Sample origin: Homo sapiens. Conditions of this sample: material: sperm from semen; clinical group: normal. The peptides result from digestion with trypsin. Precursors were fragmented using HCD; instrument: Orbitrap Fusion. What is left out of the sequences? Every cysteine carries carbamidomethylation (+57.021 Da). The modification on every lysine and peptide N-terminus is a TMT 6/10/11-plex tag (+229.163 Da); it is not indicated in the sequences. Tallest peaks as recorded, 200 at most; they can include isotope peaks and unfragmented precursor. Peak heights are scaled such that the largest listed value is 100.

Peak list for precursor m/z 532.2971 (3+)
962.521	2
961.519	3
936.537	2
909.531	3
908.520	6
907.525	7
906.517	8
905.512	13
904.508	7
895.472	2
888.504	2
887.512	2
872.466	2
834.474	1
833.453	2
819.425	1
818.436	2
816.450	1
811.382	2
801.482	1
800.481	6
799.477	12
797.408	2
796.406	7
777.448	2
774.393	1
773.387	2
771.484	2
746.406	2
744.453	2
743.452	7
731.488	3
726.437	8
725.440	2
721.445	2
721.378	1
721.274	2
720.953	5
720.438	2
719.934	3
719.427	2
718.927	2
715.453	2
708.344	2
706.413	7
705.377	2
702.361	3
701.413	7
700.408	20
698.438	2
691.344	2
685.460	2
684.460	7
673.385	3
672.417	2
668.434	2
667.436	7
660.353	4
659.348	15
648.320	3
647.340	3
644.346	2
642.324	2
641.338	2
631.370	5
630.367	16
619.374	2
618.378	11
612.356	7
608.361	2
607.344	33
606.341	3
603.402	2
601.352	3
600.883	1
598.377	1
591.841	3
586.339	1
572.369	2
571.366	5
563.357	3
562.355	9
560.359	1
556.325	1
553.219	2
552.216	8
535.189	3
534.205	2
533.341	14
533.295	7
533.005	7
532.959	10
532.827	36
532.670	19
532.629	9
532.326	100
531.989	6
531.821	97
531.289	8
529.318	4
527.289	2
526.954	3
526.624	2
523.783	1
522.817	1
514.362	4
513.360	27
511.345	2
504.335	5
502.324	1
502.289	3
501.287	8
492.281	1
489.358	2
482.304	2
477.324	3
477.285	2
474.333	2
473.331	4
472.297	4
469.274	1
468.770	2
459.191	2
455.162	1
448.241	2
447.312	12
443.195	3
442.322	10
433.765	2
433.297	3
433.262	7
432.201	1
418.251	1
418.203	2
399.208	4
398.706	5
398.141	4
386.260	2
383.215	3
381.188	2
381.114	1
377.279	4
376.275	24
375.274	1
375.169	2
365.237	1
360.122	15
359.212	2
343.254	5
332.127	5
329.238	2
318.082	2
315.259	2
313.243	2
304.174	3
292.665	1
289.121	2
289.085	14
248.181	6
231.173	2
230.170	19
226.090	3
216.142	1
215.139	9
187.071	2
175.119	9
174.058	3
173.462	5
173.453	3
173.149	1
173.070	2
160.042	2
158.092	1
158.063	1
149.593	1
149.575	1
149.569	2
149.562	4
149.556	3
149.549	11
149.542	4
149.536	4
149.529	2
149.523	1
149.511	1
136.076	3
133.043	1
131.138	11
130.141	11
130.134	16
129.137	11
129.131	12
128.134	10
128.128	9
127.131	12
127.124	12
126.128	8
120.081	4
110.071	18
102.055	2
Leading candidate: LEVEVHQLQDR
Reliability: 0.99
Modified residues: only the fixed ones | Monoisotopic mass: 1593.8678 Da | Explained intensity: 25% | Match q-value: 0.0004 | Measured neutral mass: 1593.869 Da
Identified fragments:
m/z 102.055: imm E
m/z 110.071: imm H
m/z 126.128: reporter
m/z 127.124: reporter
m/z 127.131: reporter
m/z 128.128: reporter
m/z 128.134: reporter
m/z 129.131: reporter
m/z 129.137: reporter
m/z 130.134: reporter
m/z 130.141: reporter
m/z 131.138: reporter
m/z 158.092: y1-NH3
m/z 175.119: y1
m/z 230.170: cleaved tag
m/z 231.173: cleaved tag 13C
m/z 315.259: a1
m/z 343.254: b1
m/z 398.706: y6++
m/z 399.208: y6++ 13C
m/z 418.203: y3
m/z 448.241: y7++
m/z 468.770: b6++
m/z 469.274: b6++ 13C
m/z 472.297: b2
m/z 526.624: prec-NH3+++
m/z 526.954: prec-NH3+++ 13C
m/z 527.289: prec-NH3+++ 13C2
m/z 571.366: b3
m/z 572.369: b3 13C
m/z 641.338: y5-H2O
m/z 642.324: y5-NH3
m/z 659.348: y5
m/z 660.353: y5 13C
m/z 672.417: a4
m/z 700.408: b4
m/z 701.413: b4 13C
m/z 771.484: a5
m/z 796.406: y6
m/z 797.408: y6 13C
m/z 799.477: b5
m/z 800.481: b5 13C
m/z 801.482: b5 13C2
m/z 895.472: y7
m/z 936.537: b6